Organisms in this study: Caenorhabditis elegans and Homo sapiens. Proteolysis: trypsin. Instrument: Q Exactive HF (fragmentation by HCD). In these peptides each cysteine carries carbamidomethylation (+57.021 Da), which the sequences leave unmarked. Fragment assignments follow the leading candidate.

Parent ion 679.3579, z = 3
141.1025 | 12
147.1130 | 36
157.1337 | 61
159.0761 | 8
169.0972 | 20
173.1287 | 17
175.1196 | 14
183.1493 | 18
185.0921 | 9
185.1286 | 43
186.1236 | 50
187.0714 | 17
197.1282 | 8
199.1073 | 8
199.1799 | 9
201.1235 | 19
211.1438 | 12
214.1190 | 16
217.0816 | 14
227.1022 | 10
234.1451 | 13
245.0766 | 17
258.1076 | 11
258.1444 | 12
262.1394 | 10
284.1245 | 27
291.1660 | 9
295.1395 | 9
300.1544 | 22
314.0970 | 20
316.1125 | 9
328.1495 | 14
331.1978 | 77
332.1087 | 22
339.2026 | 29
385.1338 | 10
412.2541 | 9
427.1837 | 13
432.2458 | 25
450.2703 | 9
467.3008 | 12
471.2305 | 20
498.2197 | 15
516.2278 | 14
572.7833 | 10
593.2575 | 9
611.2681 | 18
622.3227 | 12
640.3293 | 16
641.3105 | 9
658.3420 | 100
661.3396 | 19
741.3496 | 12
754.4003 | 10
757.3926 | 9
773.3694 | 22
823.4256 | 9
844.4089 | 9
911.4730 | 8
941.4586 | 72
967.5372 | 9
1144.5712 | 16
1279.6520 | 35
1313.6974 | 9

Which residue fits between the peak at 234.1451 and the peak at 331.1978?
They sit 97.0527 apart, and that matches proline (P) (residue mass 97.0528).

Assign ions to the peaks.
147.1130 y1 +K, 234.1451 y2 +S, 331.1978 y3 +P, 432.2458 y4 +T, 658.3420 y6 +PE, 773.3694 y7 +D, 844.4089 y8 +A, 941.4586 y9 +P, 471.2305 y9++, 1279.6520 y12 +PIQ, 640.3293 y12++, 185.1286 b2 +IA, 300.1544 b3 +D, 516.2278 b5 +ES, 967.5372 b9, 641.3105 y6-NH3, 498.2197 b5-H2O, 157.1337 a2, 141.1025 int PA-CO, 159.0761 int AD-CO, 169.0972 int PA, 173.1287 int SL-CO, 183.1493 int PI-CO, 185.0921 int PS, 187.0714 int AD, 199.1073 int TP, 201.1235 int SL, 211.1438 int PI, 217.0816 int ES, 227.1022 int PE, 245.0766 int DE, 284.1245 int PAD, 314.0970 int DES-H2O, 316.1125 int ADE, 328.1495 int PET, 332.1087 int DES, 339.2026 int PIQ, 467.3008 int KPIQ, 611.2681 int PADPET, 622.3227 int PIQPAD

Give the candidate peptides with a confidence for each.
1. IADESLKPIQPADPETPSK (secure)